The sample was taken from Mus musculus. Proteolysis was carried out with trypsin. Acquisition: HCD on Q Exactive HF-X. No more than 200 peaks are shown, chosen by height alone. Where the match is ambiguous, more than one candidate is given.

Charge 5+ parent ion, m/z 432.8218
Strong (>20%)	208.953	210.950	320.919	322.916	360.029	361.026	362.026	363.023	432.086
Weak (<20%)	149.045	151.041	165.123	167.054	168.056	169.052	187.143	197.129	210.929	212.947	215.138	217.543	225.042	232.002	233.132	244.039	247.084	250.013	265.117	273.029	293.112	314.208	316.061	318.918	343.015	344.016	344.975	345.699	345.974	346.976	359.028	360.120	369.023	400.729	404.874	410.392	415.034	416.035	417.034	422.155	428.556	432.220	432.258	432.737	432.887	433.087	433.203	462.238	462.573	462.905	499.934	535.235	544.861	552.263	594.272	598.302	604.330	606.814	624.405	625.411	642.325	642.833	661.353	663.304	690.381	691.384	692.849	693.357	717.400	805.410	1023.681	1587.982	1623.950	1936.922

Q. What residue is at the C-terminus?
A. Lysine (K).

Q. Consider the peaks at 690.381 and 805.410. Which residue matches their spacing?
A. The gap amounts to 115.029; the matching residue is aspartate (D) at residue mass 115.027.

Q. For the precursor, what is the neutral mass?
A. 2159.073 Da, which is the difference m/z − 1.00728 multiplied by 5.

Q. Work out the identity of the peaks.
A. 265.117: a2, 293.112: b2, 345.699: y6^2+, 404.874: y11^3+, 422.155: b3, 428.556: y12^3+, 462.238: y13^3+, 462.573: y13^3+ isotope, 462.905: y13^3+ 2nd isotope, 499.934: y14^3+, 535.235: b4, 598.302: y11-NH3^2+, 606.814: y11^2+, 642.325: y12^2+, 663.304: b5, 690.381: y6, 691.384: y6 isotope, 692.849: y13^2+, 805.410: y7

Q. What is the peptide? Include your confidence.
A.
* YEELQITAGRHGDSVRNSK (confident, 99%)

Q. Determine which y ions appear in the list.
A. y6, y7, y11, y12, y13 and y14.